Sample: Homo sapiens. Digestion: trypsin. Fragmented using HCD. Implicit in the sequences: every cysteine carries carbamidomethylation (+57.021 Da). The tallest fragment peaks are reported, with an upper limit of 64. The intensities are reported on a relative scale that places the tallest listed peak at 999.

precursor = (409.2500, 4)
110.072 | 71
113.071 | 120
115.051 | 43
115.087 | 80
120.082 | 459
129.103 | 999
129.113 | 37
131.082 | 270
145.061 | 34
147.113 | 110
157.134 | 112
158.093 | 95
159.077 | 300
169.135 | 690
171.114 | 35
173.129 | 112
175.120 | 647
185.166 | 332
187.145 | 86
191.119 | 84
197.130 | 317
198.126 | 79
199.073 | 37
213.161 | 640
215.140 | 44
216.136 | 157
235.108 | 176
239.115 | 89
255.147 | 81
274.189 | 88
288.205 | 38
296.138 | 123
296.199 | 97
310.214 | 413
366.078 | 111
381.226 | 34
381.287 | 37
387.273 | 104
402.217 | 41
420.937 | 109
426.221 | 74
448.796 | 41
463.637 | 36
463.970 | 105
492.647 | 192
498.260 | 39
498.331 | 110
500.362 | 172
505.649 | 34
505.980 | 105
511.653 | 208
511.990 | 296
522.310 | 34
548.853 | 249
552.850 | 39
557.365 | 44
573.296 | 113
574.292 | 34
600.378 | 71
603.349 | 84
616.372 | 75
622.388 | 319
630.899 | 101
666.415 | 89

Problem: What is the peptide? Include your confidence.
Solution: TGSKFTVRTRLLVR
Estimated confidence: 90%

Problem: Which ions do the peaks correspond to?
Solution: 120.082 imm. F; 129.113 imm. R; 131.082 a2; 158.093 y1-NH3; 159.077 b2; 175.120 y1; 274.189 y2; 387.273 y3; 420.937 y10(3+); 448.796 y7-NH3(2+); 463.637 y11(3+); 492.647 y12(3+); 498.331 y8-NH3(2+); 500.362 y4; 511.653 y13(3+); 511.990 y13(3+)+i; 548.853 y9-NH3(2+); 557.365 y9(2+); 622.388 y10-NH3(2+); 630.899 y10(2+)

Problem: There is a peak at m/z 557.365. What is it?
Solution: The ion y9(2+) gives the peak at m/z 557.365; it corresponds to the last 9 residues (TVRTRLLVR), charge 2+.

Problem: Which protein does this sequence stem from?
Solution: Signal transducer and activator of transcription 2 (STAT2, P52630), residues 336 to 349.

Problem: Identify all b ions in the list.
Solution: b2.

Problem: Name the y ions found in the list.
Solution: y1, y2, y3, y4, y9, y10, y11, y12 and y13.